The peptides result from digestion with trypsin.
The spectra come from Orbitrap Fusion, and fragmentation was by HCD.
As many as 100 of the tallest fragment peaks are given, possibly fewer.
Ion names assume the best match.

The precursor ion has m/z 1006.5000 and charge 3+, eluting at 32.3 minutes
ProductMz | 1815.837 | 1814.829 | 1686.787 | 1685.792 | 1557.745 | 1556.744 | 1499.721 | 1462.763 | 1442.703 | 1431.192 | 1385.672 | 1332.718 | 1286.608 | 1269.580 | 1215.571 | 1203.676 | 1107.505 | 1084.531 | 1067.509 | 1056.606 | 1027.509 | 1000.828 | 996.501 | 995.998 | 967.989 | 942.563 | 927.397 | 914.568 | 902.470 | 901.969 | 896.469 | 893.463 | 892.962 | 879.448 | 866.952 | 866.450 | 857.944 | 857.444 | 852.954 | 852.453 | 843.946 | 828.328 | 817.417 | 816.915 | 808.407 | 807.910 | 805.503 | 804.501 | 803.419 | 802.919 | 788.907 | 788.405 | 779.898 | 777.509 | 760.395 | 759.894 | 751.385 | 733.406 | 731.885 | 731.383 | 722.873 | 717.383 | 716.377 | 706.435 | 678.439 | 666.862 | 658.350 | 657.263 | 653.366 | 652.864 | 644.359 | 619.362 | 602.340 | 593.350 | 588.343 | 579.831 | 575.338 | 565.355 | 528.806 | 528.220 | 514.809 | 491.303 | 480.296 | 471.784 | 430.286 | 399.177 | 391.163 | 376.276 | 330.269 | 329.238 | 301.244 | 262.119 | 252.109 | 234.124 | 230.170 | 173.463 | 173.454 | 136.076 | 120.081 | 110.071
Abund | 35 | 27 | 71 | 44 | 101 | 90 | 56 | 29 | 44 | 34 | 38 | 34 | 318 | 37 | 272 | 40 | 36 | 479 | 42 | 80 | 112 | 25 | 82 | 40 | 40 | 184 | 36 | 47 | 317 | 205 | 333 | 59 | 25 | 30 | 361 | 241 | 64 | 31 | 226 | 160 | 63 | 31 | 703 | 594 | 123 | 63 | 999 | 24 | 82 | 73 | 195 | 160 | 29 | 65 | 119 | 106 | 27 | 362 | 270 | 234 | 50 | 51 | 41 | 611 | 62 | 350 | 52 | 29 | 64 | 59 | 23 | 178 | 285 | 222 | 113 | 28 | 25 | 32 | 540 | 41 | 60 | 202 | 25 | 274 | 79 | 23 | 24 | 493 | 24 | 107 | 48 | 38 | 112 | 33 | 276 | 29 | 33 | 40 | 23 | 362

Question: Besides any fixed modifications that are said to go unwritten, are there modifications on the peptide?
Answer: Yes: a TMT 6/10/11-plex tag on the N-terminus and a TMT 6/10/11-plex tag on K23.

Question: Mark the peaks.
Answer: 110.071: H immonium | 120.081: F immonium | 136.076: Y immonium | 230.170: tag ion | 234.124: int. NF-CO | 252.109: int. HN | 262.119: int. NF | 301.244: a1 | 329.238: b1 | 376.276: y1 | 391.163: int. NFE | 399.177: int. HNF | 430.286: b2 | 471.784: b6(2+) | 491.303: y2 | 528.220: int. HNFE | 528.806: b7(2+) | 565.355: a3 | 575.338: b3-H2O | 593.350: b3 | 602.340: b8(2+) | 619.362: y3 | 658.350: b9-NH3(2+) | 666.862: b9(2+) | 678.439: a4 | 706.435: b4 | 716.377: y4-NH3 | 722.873: b10-NH3(2+) | 731.383: b10(2+) | 731.885: b10(2+)+i | 733.406: y4 | 751.385: b11-NH3(2+) | 759.894: b11(2+) | 760.395: b11(2+)+i | 777.509: a5 | 779.898: b12-NH3(2+) | 788.405: b12(2+) | 788.907: b12(2+)+i | 805.503: b5 | 807.910: b13-H2O(2+) | 808.407: b13-NH3(2+) | 816.915: b13(2+) | 817.417: b13(2+)+i | 857.444: b14-H2O(2+) | 857.944: b14-NH3(2+) | 866.450: b14(2+) | 866.952: b14(2+)+i | 879.448: y5-NH3 | 892.962: b15-H2O(2+) | 893.463: b15-NH3(2+) | 896.469: y5 | 901.969: b15(2+) | 902.470: b15(2+)+i | 914.568: a6 | 942.563: b6 | 995.998: b17(2+) | 996.501: b17(2+)+i | 1000.828: precursor-NH3(3+) | 1027.509: y6 | 1056.606: b7 | 1067.509: y7-NH3 | 1084.531: y7 | 1203.676: b8 | 1215.571: y8 | 1269.580: y9-NH3 | 1286.608: y9 | 1332.718: b9 | 1385.672: y10 | 1442.703: y11 | 1499.721: y12 | 1556.744: y13 | 1557.745: y13+i | 1685.792: y14 | 1686.787: y14+i | 1814.829: y15 | 1815.837: y15+i

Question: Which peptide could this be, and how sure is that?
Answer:
1) [+229.1629]-VTYLVHNFEEGGGVAMGMYNQDK[+229.1629]	secure, 99%

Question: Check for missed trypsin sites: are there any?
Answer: None present.

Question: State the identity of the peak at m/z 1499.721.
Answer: For m/z 1499.721, the assignment is y12: the last 12 residues (GGVAMGMYNQDK), charge 1+.

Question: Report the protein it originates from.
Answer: Isocitrate dehydrogenase [NADP] cytoplasmic (IDH1, O75874), residues 165 to 187.

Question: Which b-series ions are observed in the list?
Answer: b1, b2, b3, b4, b5, b6, b7, b8, b9, b10, b11, b12, b13, b14, b15 and b17.